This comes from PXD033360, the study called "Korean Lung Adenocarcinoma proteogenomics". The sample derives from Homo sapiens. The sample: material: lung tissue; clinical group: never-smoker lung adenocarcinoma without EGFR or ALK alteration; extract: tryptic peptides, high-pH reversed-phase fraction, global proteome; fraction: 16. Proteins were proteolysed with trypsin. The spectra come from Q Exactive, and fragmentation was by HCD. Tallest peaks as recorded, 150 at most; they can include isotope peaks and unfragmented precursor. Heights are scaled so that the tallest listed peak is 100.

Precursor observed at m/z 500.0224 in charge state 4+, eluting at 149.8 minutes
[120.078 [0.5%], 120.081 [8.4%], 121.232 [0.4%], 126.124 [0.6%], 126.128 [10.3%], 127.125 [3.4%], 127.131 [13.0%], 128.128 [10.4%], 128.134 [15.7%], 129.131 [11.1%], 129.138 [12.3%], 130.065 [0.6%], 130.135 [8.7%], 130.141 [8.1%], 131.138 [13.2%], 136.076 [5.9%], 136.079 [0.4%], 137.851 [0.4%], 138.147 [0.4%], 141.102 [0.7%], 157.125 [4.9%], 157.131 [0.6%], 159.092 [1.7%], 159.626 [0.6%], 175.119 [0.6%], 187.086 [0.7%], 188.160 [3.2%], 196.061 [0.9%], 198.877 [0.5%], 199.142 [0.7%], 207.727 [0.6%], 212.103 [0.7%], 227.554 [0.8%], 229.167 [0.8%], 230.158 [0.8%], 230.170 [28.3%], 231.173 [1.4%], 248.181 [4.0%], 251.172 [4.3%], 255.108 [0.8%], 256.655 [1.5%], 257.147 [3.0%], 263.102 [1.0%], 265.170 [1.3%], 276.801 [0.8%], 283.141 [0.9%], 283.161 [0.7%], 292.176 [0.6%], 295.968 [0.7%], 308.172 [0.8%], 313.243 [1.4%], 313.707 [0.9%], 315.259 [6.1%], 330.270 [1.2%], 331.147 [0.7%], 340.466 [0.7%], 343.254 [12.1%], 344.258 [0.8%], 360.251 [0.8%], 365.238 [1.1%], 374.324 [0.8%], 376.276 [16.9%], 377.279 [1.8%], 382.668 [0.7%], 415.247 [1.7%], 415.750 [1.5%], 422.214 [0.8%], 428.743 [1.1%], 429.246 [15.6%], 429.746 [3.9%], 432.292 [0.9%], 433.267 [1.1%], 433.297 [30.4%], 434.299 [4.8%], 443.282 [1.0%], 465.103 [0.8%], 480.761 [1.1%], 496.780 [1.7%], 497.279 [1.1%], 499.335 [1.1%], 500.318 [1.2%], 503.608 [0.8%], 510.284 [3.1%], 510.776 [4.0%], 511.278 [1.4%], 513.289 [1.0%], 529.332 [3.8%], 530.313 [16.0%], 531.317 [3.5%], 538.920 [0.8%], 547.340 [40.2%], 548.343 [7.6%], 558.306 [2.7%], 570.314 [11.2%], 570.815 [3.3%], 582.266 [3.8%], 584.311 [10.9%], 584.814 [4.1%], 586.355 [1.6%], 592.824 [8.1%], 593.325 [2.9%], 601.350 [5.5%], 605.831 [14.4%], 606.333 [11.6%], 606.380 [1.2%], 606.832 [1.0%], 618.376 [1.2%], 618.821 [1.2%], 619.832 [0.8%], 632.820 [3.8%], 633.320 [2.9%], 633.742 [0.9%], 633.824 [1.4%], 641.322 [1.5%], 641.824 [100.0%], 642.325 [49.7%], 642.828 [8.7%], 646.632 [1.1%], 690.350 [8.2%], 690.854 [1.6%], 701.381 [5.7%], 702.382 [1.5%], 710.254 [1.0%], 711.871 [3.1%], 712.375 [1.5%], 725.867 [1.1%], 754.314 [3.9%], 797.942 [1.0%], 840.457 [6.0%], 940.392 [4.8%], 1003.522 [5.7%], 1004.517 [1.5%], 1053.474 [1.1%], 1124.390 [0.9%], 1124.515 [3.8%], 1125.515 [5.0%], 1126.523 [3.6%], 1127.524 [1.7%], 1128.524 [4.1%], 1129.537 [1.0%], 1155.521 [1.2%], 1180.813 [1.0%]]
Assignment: [TMT6plex]-LWGDRYFDPANGK[TMT6plex] (very strong)
Formula: C87[13C]8H139N21[15N]2O24; Explained intensity: 77%; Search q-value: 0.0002; Organism: Homo sapiens; Observed mass: 1996.060 Da
Fragment matches: 120.081 (imm. F); 126.124 (reporter); 126.128 (reporter); 127.125 (reporter); 127.131 (reporter); 128.128 (reporter); 128.134 (reporter); 129.131 (reporter); 129.138 (reporter); 130.135 (reporter); 130.141 (reporter); 131.138 (reporter); 136.076 (imm. Y); 159.092 (imm. W); 230.170 (intact tag); 231.173 (intact tag isotope); 263.102 (internal FD); 283.141 (internal PAN); 315.259 (a1); 343.254 (b1); 344.258 (b1 isotope); 376.276 (y1); 377.279 (y1 isotope); 429.246 (b5^2+); 429.746 (b5^2+ isotope); 433.297 (y2); 434.299 (y2 isotope); 510.776 (b6^2+); 511.278 (b6^2+ isotope); 529.332 (b2); 530.313 (y3-NH3); 531.317 (y3-NH3 isotope); 547.340 (y3); 548.343 (y3 isotope); 582.266 (internal DRYF); 584.311 (b7^2+); 584.814 (b7^2+ isotope); 586.355 (b3); 601.350 (y4-NH3); 618.376 (y4); 632.820 (b8-H2O^2+); 633.320 (b8-H2O^2+ isotope); 633.824 (b8-H2O^2+ 2nd isotope); 641.824 (b8^2+); 642.325 (b8^2+ isotope); 642.828 (b8^2+ 2nd isotope); 690.350 (b9^2+); 690.854 (b9^2+ isotope); 701.381 (b4); 702.382 (b4 isotope); 725.867 (b10^2+); 840.457 (b5-NH3); 1003.522 (b6-NH3); 1004.517 (b6-NH3 isotope)